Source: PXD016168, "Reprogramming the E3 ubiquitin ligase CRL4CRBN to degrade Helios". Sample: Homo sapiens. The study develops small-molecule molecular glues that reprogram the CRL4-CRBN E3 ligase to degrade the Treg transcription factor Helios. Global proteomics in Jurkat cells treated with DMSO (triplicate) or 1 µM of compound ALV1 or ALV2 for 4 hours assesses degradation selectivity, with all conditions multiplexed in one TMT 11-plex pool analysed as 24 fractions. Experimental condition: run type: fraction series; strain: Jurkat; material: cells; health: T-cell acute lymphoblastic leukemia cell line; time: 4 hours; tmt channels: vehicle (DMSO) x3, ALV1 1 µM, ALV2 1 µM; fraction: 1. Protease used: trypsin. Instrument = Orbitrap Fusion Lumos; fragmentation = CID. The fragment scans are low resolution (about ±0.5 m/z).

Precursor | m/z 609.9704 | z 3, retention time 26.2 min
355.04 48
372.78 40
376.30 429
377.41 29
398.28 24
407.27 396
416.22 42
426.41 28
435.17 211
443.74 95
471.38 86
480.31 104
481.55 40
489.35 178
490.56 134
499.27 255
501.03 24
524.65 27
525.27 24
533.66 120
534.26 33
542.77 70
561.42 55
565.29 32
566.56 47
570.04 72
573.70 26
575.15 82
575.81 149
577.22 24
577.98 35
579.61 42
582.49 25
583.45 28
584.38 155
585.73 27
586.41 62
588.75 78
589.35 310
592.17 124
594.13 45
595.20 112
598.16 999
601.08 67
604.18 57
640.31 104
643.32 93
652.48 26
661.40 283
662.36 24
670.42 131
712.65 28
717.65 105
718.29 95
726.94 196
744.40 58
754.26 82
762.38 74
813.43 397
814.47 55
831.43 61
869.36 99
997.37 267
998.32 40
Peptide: [TMT6plex]-SYC[Carbamidomethyl]NDQST[Dehydrated]GDIK[TMT6plex]
Assignment confidence: 0.55
Runners-up: [TMT6plex]-SYC[Carbamidomethyl]NDQS[Dehydrated]TGDIK[TMT6plex] [0.30]
The site of the modification is ambiguous.
Peak assignments (top candidate):
| m/z | ion |
|---|---|
| 376.30 | y1 |
| 377.41 | y1 13C |
| 407.27 | y6-H2O^2 |
| 416.22 | y6^2 |
| 435.17 | b5^2 |
| 471.38 | y2-H2O or y7-H2O^2 |
| 480.31 | b2 or y7^2 |
| 489.35 | y2 |
| 499.27 | b6^2 |
| 542.77 | b7^2 |
| 584.38 | b8^2 |
| 595.20 | y9^2 |
| 640.31 | b3 |
| 643.32 | y4-H2O |
| 661.40 | y4 |
| 662.36 | y4 13C |
| 670.42 | b10^2 |
| 726.94 | b11^2 |
| 744.40 | y5 |
| 754.26 | b4 |
| 831.43 | y6 |
| 869.36 | b5 |
| 997.37 | b6 |
| 998.32 | b6 13C |